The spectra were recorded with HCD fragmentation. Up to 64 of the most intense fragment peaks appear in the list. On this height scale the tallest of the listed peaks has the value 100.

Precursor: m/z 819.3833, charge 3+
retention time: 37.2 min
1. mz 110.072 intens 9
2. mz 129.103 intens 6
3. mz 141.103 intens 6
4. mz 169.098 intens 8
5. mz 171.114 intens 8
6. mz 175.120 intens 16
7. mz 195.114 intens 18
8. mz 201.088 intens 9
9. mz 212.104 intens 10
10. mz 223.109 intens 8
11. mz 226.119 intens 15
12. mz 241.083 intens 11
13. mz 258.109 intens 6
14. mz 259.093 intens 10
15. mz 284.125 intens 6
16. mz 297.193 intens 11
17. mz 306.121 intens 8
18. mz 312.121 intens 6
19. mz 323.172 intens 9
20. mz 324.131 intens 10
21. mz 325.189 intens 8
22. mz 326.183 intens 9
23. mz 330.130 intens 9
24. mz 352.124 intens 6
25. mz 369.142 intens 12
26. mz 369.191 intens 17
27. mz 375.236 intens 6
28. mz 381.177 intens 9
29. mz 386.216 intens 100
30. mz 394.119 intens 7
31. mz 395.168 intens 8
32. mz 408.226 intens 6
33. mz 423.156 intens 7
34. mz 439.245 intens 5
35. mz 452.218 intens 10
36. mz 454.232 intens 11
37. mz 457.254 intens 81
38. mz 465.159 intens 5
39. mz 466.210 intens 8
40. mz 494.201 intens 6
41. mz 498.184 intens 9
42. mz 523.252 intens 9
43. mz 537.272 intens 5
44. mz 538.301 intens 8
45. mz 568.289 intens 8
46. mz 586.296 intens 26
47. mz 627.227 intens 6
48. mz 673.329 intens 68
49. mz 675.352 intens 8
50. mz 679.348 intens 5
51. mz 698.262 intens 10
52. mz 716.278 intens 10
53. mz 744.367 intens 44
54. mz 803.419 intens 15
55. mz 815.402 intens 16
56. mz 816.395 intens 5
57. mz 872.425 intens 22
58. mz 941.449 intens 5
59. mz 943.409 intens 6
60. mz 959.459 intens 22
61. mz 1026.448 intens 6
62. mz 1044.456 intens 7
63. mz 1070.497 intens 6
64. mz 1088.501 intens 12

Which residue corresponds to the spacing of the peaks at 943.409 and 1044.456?
Gap: 101.047 | Match: threonine (T) | Residue mass: 101.048

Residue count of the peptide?
It contains 26 residues.

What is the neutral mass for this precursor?
2455.128 Da, the result of (m/z minus 1.00728) times 3.

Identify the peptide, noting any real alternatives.
1. EGAEEEAVQTPAGVESGAASEAPGGR, secure

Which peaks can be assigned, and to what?
int(PA-28) (141.103) | int(PA) (169.098) | int(AV) (171.114) | y1 (175.120) | int(AE) (201.088) | int(PGG) (212.104) | int(PAG) (226.119) | int(EE-18) (241.083) | b3 (258.109) | int(EE) (259.093) | int(AEE-18) (312.121) | int(PAGV) (325.189) | int(AEE) (330.130) | b4-18 (369.142) | y4-17 (369.191) | y4 (386.216) | int(PAGVE) (454.232) | y5 (457.254) | b5-18 (498.184) | y6-18 (568.289) | y6 (586.296) | b6-18 (627.227) | y7 (673.329) | b7-18 (698.262) | b7 (716.278) | y8 (744.367) | y9 (815.402) | y10 (872.425) | y11-18 (941.449) | b9 (943.409) | y11 (959.459) | b10-18 (1026.448) | b10 (1044.456) | y12-18 (1070.497) | y12 (1088.501)

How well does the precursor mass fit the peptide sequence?
Calculated m/z: 819.3772; error: +7.4 ppm.

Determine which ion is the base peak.
The m/z 386.216 peak is y4, meaning the last 4 residues (PGGR), charge 1+.